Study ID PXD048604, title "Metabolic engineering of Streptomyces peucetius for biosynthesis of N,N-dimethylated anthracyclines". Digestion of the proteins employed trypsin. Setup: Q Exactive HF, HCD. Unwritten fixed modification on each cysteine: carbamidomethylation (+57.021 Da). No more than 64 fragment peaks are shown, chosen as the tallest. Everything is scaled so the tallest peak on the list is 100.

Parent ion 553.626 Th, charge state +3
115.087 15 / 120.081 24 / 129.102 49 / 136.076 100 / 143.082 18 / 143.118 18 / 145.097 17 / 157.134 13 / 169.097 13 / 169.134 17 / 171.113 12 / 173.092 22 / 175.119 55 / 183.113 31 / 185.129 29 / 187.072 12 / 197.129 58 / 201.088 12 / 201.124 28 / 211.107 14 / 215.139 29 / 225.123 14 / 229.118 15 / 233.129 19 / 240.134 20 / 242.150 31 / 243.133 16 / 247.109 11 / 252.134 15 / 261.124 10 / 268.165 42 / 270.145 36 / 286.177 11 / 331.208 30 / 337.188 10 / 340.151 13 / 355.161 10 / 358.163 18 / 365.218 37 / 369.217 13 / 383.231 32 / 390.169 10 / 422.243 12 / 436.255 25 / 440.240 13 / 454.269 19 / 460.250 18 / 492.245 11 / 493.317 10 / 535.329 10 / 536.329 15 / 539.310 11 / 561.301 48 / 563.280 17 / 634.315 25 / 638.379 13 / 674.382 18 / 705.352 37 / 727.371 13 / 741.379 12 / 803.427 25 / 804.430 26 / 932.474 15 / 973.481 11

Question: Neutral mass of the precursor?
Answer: 1657.856 Da, i.e. (m/z − 1.00728) × 3.

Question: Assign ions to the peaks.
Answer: 175.119: y1 +R, 331.208: y3 +GV, 460.250: y4 +E, 561.301: y5 +T, 674.382: y6 +L, 803.427: y7 +E, 932.474: y8 +E, 143.082: b2 +AA, 242.150: b3 +V, 115.087: a2

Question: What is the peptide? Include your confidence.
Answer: AAVVGESLEELTEGVR 99%

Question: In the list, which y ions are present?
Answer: y1, y3, y4, y5, y6, y7 and y8.

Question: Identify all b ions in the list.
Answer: b2 and b3.

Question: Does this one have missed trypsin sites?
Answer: No site was missed.

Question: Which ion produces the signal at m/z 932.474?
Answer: The peak at m/z 932.474 is the ion y8, which here means the last 8 residues (EELTEGVR), charge 1+.